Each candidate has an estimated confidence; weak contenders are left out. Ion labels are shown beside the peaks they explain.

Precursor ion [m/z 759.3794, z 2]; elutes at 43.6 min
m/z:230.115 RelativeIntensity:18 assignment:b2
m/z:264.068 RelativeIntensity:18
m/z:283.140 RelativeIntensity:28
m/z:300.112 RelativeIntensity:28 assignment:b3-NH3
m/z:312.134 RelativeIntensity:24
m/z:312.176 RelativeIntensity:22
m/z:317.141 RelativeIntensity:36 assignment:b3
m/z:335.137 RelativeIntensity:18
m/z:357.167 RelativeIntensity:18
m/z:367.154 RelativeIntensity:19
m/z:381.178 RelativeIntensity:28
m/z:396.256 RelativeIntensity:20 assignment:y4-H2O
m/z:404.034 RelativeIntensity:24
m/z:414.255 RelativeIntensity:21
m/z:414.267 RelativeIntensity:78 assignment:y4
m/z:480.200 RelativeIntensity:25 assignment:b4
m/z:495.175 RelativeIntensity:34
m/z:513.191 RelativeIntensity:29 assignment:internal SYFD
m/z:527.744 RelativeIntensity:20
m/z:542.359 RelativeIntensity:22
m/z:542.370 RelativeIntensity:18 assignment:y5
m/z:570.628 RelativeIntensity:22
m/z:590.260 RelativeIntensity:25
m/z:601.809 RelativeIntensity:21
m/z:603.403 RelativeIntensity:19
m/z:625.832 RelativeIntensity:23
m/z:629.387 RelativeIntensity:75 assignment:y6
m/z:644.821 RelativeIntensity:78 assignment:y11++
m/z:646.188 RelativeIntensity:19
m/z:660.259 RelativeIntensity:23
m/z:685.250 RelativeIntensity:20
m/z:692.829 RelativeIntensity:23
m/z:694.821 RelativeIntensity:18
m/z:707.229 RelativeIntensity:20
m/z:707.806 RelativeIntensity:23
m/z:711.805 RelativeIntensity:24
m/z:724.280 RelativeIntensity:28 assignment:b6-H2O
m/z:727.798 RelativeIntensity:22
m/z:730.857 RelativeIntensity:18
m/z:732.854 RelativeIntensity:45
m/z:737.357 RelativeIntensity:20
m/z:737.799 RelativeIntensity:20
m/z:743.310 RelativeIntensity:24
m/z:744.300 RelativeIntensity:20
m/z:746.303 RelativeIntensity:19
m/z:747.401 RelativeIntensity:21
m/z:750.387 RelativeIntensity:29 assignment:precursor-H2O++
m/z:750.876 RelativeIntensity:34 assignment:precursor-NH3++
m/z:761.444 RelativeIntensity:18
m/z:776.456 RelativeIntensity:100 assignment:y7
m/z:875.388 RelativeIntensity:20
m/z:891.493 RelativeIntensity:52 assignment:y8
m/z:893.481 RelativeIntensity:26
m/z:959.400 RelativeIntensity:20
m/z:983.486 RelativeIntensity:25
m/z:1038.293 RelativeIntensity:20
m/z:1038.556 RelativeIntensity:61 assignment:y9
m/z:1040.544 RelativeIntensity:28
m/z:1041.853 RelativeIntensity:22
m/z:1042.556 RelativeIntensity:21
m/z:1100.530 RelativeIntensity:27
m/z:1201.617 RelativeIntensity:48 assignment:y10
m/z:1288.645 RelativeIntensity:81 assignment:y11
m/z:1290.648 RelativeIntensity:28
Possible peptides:
* TQSYFDFSKPGIK 99%
Formula: C71H104N16O21
Calculated monoisotopic mass: 1516.7562 Da
Backbone bonds with an ion: 8 of 12
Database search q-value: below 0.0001
Residues whose order the peaks leave open: T1-Q2, P10-K13

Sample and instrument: Experimental condition: organism: Macaca fascicularis; material: sperm. Cleaved with trypsin. Recorded on timsTOF Pro.